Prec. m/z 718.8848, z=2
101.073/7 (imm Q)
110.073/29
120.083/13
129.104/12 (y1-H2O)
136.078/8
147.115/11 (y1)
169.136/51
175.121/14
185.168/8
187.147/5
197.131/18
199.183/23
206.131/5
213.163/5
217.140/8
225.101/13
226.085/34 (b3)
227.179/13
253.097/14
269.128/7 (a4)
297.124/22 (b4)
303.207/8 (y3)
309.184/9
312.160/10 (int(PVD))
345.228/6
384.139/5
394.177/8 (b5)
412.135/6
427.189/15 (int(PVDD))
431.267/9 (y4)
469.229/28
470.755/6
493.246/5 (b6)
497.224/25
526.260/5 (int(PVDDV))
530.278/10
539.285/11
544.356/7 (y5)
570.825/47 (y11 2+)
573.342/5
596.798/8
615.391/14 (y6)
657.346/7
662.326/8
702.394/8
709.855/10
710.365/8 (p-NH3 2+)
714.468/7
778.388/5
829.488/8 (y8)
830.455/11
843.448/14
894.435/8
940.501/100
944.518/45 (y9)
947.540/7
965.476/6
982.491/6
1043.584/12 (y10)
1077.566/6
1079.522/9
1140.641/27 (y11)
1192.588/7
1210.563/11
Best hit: AN[-17.0265]GAPVDDVAIQGVK - medium, 70%
Precursor neutral mass: 1435.755 Da

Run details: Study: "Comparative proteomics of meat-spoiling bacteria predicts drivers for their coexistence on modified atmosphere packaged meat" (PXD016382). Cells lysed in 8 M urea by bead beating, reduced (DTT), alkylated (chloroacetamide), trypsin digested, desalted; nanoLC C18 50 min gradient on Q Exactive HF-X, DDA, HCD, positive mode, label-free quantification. Experimental condition: material: bacterial cells; medium: meat simulation medium; time: exponential growth phase. Digestion protease: trypsin. Fragment spectra were generated by HCD and measured on Q Exactive HF-X.